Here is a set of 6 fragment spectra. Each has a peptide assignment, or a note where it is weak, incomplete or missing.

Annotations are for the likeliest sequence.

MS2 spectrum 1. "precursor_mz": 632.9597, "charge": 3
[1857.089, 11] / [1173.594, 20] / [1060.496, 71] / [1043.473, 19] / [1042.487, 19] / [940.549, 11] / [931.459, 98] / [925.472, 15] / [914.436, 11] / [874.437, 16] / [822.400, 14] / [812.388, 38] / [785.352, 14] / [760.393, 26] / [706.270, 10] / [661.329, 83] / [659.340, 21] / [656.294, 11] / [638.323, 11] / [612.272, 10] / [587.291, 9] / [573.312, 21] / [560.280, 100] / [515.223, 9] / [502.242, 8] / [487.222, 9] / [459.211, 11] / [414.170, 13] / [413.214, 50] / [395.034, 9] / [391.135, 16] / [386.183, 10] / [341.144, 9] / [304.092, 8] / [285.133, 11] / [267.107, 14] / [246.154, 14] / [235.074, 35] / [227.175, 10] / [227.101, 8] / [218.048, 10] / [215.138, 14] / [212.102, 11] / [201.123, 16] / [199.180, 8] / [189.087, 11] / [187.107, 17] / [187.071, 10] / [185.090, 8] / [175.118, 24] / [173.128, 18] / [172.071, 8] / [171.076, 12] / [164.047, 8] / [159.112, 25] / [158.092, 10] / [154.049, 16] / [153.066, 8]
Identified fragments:
- a2, 159.112
- internal GN, 172.071
- internal VT-CO, 173.128
- internal EG, 187.071
- b2, 187.107
- internal VT, 201.123
- internal SM(+15.99), 235.074
- internal HE, 267.107
- internal FH, 285.133
- internal TFH, 386.183
- y3, 413.214
- internal TFHE, 515.223
- y4, 560.280
- y10²⁺, 587.291
- y5, 661.329
- b7-H2O, 706.270
- y6, 760.393
- y7, 874.437
- y8-NH3, 914.436
- y8, 931.459
- y9-H2O, 1042.487
- y9-NH3, 1043.473
- y9, 1060.496
- y10, 1173.594
Best candidate: VSM(+15.99)SSSEIEGNVTFHEK
How sure: near certain, 99%
Runners-up: none in contention
Theoretical neutral mass: 1895.8571 Da
Precursor error: +0.1 ppm
Explained intensity: 62%
Precursor neutral mass: 1895.857 Da

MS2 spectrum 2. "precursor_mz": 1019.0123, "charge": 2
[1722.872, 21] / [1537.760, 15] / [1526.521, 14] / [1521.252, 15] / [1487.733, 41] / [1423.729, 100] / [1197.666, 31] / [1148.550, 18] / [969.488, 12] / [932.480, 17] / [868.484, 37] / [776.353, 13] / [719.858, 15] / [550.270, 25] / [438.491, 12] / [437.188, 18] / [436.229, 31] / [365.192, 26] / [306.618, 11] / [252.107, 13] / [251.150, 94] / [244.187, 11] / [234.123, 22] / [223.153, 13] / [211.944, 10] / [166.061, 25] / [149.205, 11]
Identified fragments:
- a2, 223.153
- b2, 251.150
- b3, 365.192
- b4, 436.229
- internal HNAN, 437.188
- b5, 550.270
- b7, 776.353
- y8, 932.480
- y10, 1148.550
- y13, 1487.733
- y16-CH4SO, 1722.872
Best candidate: IHNANPELTDGQIQAM(+15.99)LR
How sure: very likely, 90%
Runners-up: none in contention
Theoretical neutral mass: 2036.0109 Da
Precursor error: -0.4 ppm
Explained intensity: 47%
Precursor neutral mass: 2036.010 Da

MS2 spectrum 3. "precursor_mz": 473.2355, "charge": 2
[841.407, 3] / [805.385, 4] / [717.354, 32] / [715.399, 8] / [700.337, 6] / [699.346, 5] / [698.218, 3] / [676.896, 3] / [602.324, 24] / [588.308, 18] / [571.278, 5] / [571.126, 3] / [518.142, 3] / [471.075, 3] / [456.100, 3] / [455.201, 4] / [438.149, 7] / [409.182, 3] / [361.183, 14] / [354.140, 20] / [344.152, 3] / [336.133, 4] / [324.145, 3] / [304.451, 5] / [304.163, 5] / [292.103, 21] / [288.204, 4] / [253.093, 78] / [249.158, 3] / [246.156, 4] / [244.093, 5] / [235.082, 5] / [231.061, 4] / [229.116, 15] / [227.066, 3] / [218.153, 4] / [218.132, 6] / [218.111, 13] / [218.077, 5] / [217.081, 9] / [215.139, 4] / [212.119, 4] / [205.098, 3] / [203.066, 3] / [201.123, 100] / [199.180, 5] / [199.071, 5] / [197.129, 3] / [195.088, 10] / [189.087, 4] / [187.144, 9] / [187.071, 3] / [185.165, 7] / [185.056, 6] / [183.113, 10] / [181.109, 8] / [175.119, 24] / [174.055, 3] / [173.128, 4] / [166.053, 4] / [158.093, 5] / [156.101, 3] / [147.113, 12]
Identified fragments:
- y1-NH3, 158.093
- y1, 175.119
- a2, 201.123
- b2, 229.116
- y2, 304.163
- y3-NH3, 344.152
- y3, 361.183
- y5-NH3, 571.278
- y5, 588.308
- y6-H2O, 699.346
- y6-NH3, 700.337
- y6, 717.354
Best candidate: DLENLGER
How sure: likely, 80%
Runners-up: none of these [long shot, 20%]
Precursor neutral mass: 944.456 Da

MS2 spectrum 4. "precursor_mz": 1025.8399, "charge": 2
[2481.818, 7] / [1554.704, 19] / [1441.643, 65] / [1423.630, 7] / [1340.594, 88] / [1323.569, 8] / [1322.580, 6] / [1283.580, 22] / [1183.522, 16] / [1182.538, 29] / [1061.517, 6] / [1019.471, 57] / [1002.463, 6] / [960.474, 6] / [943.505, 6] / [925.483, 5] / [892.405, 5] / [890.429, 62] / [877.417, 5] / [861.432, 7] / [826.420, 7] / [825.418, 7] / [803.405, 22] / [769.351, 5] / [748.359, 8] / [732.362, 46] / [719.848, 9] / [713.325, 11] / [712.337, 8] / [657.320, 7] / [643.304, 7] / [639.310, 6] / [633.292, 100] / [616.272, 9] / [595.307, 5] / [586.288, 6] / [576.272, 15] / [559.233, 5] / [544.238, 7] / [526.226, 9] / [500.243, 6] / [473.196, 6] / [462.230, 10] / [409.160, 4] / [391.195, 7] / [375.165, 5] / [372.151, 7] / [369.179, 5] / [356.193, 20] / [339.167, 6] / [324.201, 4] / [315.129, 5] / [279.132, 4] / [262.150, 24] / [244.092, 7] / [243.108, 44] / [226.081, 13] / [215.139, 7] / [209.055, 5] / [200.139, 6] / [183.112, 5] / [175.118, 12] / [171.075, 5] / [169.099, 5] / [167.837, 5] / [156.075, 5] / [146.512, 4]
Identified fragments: none made
Best candidate: no reliable match
Precursor neutral mass: 2049.665 Da

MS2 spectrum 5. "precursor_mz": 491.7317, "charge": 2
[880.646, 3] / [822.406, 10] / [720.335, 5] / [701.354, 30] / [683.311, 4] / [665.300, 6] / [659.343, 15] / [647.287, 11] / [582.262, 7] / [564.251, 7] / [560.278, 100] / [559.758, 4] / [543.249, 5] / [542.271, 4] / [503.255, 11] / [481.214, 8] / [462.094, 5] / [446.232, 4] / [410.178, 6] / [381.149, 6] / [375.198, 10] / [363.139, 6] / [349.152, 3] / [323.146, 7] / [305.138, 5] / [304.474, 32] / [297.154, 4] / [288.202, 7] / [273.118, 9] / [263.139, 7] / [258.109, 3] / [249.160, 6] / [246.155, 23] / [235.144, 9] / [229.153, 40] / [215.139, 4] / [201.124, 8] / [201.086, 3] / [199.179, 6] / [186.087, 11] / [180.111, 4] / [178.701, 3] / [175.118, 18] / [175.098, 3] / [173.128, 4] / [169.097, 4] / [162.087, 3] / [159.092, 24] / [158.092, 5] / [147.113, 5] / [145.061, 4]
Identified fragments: none made
Best candidate: no reliable match
Precursor neutral mass: 981.449 Da

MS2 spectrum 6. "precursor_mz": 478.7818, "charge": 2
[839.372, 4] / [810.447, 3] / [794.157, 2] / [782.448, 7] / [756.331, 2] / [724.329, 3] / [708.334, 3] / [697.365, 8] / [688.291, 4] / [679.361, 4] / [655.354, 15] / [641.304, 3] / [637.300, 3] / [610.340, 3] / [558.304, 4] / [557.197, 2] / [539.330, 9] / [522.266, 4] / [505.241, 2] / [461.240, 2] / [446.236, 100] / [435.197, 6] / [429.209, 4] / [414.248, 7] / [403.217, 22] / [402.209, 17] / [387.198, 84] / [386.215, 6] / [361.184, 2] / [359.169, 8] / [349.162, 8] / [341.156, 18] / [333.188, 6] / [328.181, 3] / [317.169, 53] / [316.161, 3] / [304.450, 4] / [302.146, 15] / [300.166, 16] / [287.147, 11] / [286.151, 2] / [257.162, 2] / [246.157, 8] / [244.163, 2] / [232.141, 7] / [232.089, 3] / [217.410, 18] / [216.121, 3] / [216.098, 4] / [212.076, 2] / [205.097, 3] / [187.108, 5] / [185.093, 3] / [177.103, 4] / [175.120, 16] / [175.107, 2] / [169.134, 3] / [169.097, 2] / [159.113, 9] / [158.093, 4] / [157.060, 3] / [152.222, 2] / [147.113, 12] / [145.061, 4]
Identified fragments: none made
Best candidate: no reliable match
Precursor neutral mass: 955.549 Da

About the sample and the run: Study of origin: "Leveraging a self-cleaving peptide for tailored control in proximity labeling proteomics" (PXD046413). Source organism: Homo sapiens. The peptides result from digestion with trypsin. These spectra were measured on Q Exactive HF. The software merged each recognised isotope cluster into one peak at charge 1.